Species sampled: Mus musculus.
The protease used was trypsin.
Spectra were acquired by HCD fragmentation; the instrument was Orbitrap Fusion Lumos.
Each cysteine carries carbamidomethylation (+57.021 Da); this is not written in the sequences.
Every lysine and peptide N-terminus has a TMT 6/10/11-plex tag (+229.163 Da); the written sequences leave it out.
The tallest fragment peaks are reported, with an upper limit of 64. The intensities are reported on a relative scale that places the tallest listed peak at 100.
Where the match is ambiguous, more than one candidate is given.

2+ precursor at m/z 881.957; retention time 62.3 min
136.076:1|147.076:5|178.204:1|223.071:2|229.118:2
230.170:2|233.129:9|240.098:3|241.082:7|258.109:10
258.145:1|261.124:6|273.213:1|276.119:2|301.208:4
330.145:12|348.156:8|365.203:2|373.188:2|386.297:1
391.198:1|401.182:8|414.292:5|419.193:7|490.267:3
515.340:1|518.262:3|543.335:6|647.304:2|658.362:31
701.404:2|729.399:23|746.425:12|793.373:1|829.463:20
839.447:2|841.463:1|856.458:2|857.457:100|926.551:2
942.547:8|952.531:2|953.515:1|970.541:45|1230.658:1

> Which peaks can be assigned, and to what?
147.076 → y1 +Q
276.119 → y2 +E
793.373 → y7
301.208 → b1 +A
414.292 → b2 +L
543.335 → b3 +E
658.362 → b4 +D
729.399 → b5 +A
857.457 → b6 +Q
970.541 → b7 +I
1230.658 → b9 +PY
258.109 → y2-H2O
839.447 → b6-H2O
952.531 → b7-H2O
953.515 → b7-NH3
273.213 → a1
386.297 → a2
515.340 → a3
701.404 → a5
829.463 → a6
942.547 → a7
229.118 → internal VE
233.129 → internal PY-CO
258.145 → internal SAV
261.124 → internal PY
330.145 → internal PYS-H2O
348.156 → internal PYS
419.193 → internal PYSA
518.262 → internal PYSAV
647.304 → internal PYSAVE
136.076 → immonium Y
230.170 → tag ion

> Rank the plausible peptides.
ALEDAQIPYSAVEQ [99%]

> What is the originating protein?
Sterol carrier protein 2 (Scp2, P32020), residues 46 to 59.